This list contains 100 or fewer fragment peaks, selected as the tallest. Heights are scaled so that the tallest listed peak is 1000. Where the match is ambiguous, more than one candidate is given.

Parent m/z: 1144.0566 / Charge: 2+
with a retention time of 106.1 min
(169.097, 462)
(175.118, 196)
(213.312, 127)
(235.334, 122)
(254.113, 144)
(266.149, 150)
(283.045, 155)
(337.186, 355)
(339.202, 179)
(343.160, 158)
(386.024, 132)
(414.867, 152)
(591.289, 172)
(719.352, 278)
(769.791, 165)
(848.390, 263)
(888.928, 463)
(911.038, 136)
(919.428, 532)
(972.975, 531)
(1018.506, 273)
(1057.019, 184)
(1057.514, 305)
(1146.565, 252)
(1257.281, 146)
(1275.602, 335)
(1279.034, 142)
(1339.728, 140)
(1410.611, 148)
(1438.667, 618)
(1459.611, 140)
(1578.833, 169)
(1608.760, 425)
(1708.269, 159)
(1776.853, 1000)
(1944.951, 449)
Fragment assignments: y1 at 175.118; y5 at 591.289; y6 at 719.352; y7 at 848.390; y8 at 919.428; y9 at 1018.506; y10 at 1146.565; y11 at 1275.602; y12 at 1438.667; y14 at 1608.760; y16 at 1776.853; y16^2 at 888.928; y18 at 1944.951; y18^2 at 972.975; y20^2 at 1057.019; b4 at 343.160; b3-H2O at 254.113; int(PA) at 169.097; int(PAP) at 266.149; int(PAPA) at 337.186; int(PAGL) at 339.202; y20^2 iso1 at 1057.514
Leading candidate: SSPAPAPAGLYEQVAEQGEMVR, probability 99%
Calculated monoisotopic mass: 2286.0950 Da
Intensity explained: 79%
Source protein: Bifunctional glutamate/proline--tRNA ligase (EPRS1, A0A671YUF6)
Residues: 983-1004
Observed mass: 2286.099 Da
Residues the ladder does not order: P3-A4, P5-A6, P7-A8, G9-L10, G18-V21

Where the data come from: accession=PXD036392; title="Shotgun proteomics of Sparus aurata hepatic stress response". Sample source (organism): Sparus aurata. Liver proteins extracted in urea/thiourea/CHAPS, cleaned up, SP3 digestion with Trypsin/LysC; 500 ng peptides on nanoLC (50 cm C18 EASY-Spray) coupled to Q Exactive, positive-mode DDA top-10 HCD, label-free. Recorded for this sample: material: liver; trial: net handling; time: 45 days. The peptides come from proteins digested with trypsin. The data come from Q Exactive.